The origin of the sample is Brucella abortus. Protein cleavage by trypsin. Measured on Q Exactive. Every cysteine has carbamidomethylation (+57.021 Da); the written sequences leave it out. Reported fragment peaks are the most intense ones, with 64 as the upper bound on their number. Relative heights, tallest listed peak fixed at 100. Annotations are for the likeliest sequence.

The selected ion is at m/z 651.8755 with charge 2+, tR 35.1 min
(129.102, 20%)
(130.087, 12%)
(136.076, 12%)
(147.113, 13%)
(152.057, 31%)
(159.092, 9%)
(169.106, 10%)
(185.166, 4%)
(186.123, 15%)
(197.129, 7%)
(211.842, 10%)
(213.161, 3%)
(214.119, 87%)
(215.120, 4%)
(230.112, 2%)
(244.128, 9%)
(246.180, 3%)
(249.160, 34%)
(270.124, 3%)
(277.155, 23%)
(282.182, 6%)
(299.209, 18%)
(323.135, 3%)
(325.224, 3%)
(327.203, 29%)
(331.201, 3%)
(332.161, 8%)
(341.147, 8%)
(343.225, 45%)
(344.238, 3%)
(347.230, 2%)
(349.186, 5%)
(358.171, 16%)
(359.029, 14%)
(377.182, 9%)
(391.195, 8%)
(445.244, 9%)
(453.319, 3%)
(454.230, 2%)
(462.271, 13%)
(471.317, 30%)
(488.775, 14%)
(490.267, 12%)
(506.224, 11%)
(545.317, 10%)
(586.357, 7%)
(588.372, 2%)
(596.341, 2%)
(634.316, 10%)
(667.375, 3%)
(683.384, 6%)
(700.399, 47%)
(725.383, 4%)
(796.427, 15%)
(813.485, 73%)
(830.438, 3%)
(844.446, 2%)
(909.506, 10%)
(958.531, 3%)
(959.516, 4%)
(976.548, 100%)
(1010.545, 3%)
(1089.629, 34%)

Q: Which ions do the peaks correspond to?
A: 147.113 y1 +K | 246.180 y2 +V | 586.357 y5 +DKP | 700.399 y6 +N | 813.485 y7 +I | 976.548 y8 +Y | 488.775 y8++ | 1089.629 y9 +L | 545.317 y9++ | 214.119 b3 +GGV | 327.203 b4 +L | 490.267 b5 +Y | 129.102 y1-H2O | 130.087 y1-NH3 | 325.224 y3-H2O | 453.319 y4-H2O | 958.531 y8-H2O | 959.516 y8-NH3 | 186.123 a3 | 299.209 a4 | 462.271 a5 | 185.166 VL-CO internal | 197.129 PV internal | 213.161 VL internal | 244.128 DK internal | 249.160 LY-CO internal | 277.155 LY internal | 358.171 NDK internal | 391.195 YIN internal | 506.224 YIND internal | 136.076 imm(Y) | 215.120 b3 iso1

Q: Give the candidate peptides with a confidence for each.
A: GGVLYINDKPVK
Confidence: confident

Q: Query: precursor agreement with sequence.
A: Calculation gives m/z 651.8744, hence an error of +1.6 ppm.

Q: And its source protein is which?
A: Signal peptidase I (BruAb1_0677, Q57E82), residues 121 to 132.